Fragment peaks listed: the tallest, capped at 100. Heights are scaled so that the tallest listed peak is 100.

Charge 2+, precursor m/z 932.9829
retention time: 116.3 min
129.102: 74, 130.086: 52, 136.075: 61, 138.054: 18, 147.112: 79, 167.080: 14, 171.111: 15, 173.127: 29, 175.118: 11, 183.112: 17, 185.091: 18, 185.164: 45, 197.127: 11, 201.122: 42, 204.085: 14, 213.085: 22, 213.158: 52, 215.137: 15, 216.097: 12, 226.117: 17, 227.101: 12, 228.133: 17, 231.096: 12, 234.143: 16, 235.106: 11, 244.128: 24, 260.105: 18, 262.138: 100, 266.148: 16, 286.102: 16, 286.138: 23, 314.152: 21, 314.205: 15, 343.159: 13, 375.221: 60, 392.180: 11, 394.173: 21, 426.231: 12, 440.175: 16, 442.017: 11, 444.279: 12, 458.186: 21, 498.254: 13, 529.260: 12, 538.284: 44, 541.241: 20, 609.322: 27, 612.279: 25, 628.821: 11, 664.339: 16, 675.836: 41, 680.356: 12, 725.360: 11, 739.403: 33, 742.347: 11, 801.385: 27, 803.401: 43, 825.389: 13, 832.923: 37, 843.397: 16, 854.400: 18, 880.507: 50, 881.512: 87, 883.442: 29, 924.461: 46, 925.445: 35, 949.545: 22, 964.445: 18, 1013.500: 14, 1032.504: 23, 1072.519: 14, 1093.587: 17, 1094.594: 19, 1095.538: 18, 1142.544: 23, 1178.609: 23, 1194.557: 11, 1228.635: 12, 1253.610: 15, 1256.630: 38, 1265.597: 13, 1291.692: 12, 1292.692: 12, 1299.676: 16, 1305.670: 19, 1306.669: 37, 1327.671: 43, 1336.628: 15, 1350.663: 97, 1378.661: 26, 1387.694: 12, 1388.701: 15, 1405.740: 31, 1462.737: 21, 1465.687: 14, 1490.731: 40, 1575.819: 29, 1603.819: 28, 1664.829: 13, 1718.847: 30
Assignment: VTMQNLNDRLAAYLDK
Reliability: 99%
Modified residues: none
Chemical formula: C80H133N23O26S
Monoisotopic mass: 1863.9513 Da
Error: -0.0 ppm
Taxon: Sparus aurata
Residues whose order the peaks leave open: M3-Q4
Ion assignments: y(2) = 262.138, y(1) = 147.112, y(1)-H2O = 129.102, imm Y = 136.075, y(3) = 375.221, y(1)-NH3 = 130.086, precursor-NH3++ = 924.461, y(4) = 538.284, b(12) = 1327.671, b(2) = 201.122, b(13) = 1490.731, b(11) = 1256.630, y(14)++ = 832.923, y(12) = 1405.740, b(15) = 1718.847, a(2) = 173.127, a(14) = 1575.819, y(15)++ = 883.442, b(14) = 1603.819, y(5) = 609.322, b(7) = 801.385, y(2)-H2O = 244.128, y(10) = 1178.609, y(8) = 949.545, a(13) = 1462.737, b(3)-H2O = 314.152, int MQ = 260.105, b(2)-H2O = 183.112, int NL = 228.133, a(12) = 1299.676, b(12)++ = 664.339, y(12)-NH3 = 1388.701, b(9) = 1072.519, y(14) = 1664.829, int LND = 343.159, a(11) = 1228.635, y(11) 13C = 1292.692, y(11) = 1291.692, y(6) = 680.356, int YLD = 392.180, b(11)++ = 628.821
Likely also present: AYHEQLTVAEITNSC(cam)FEPANQM(ox)VK, charge 3, m/z 932.77; its peaks: b(2) = 235.106, b(6) = 742.347, y(7) = 803.401, b(7) = 843.397, b(9) = 1013.500, b(10) = 1142.544

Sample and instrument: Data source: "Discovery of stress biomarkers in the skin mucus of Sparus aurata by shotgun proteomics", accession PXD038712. The sample derives from Sparus aurata. The sample: material: skin mucus; treatment: hypoxia. For digestion, trypsin was used. Instrument of acquisition: Q Exactive.